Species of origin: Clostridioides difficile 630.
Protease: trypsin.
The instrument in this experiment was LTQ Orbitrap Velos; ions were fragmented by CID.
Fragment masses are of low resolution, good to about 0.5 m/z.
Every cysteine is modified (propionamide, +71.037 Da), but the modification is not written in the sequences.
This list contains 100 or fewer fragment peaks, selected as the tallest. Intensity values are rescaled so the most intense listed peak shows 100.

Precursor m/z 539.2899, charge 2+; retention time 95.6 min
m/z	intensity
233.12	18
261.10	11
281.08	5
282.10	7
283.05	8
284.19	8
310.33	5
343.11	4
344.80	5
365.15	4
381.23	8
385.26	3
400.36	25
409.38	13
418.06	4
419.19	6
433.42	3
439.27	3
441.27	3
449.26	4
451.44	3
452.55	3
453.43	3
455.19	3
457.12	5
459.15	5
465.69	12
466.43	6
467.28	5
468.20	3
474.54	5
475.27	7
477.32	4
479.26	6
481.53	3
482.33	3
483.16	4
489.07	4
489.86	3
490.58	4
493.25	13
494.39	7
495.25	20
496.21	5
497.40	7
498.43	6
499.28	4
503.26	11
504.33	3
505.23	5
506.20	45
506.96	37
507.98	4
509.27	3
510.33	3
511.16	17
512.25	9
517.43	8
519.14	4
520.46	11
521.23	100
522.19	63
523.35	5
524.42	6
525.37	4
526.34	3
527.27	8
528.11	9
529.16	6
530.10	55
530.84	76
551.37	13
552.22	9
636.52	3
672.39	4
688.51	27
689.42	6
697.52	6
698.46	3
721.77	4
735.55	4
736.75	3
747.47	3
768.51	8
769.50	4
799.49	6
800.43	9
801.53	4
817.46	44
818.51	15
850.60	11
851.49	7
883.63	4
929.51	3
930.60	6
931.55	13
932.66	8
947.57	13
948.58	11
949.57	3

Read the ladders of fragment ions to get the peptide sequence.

Since the precursor at m/z 539.2899 has charge 2+, its neutral mass is 1076.565 Da.

y ions, from the C-terminus, starting at water plus a proton (19.018):
y? 381.23: +362.21 = residues not identified by this step
y? 551.37: +170.14 = a mass that would fit A + V, or G + L/I
y? 688.51: +137.14 = H
y? 817.46: +128.95 = E
y? 930.60: +113.14 = L/I
Between the last y ion and the whole peptide (MH+): 146.97 = F

The b ladder begins at 1.007 (a proton) and is read from the N-terminus:
b2 261.10: +260.09 = a mass that would fit E + M, or F + L/I, or L/I + M(+15.99), or P + Y
b4 527.27: +266.17 = a mass that would fit E + H
b? 768.51: +241.24 = a mass that would fit K/Q + L/I
b? 931.55: +163.04 = Y
Final b -> MH+ less water: 128.01 = K/Q

From b 768.51, y 381.23 and the neutral mass: 71.16 = A

These steps get as far as FLEH[gap 170.14]AY(K/Q), leaving the gaps open. L = Leu or Ile.

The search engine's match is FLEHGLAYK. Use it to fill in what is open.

Gap 170.14 -> GL (170.106)
Its calculated mass is 1076.565 Da, and the precursor gives 1076.565.

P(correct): 0.99
Fragment assignments: 381.23 y3; 551.37 y5; 688.51 y6; 817.46 y7; 409.38 y7++; 930.60 y8; 261.10 b2; 527.27 b4; 768.51 b7; 931.55 b8; 477.32 y4-NH3; 799.49 y7-H2O; 800.43 y7-NH3; 400.36 y7-H2O++; 509.27 b4-H2O; 233.12 a2; 530.10 prec-H2O++; 689.42 y6 isotope; 769.50 b7 isotope; 801.53 y7-NH3 isotope; 818.51 y7 isotope; 932.66 b8 isotope